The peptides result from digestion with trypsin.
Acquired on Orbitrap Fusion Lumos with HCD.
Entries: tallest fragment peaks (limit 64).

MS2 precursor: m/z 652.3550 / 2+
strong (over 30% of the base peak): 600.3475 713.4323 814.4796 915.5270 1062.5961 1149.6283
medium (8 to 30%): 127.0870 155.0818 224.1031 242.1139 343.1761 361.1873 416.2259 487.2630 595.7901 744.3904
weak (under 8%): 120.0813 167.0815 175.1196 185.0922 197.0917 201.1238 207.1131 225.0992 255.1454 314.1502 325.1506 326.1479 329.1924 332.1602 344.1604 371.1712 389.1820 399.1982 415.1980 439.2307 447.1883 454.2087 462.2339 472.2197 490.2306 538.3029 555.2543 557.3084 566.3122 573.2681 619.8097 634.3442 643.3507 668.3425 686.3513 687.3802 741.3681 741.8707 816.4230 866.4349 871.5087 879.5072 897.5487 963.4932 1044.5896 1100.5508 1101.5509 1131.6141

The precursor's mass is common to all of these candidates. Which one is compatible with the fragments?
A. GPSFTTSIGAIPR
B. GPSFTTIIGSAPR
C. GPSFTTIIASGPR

C fits best.

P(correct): 0.99
Peak assignments:
175.1196	y1
329.1924	y3
416.2259	y4
487.2630	y5
600.3475	y6
713.4323	y7
814.4796	y8
915.5270	y9
1062.5961	y10
1149.6283	y11
155.0818	b2
242.1139	b3
389.1820	b4
490.2306	b5
255.1454	y2-17
399.1982	y4-17
1044.5896	y10-18
1131.6141	y11-18
566.3122	y11-18^2+
224.1031	b3-18
371.1712	b4-18
472.2197	b5-18
573.2681	b6-18
686.3513	b7-18
127.0870	a2
361.1873	a4
462.2339	a5
643.3507	precursor-18^2+
167.0815	internal PS-18
185.0922	internal PS
314.1502	internal PSF-18
332.1602	internal PSF
120.0813	imm F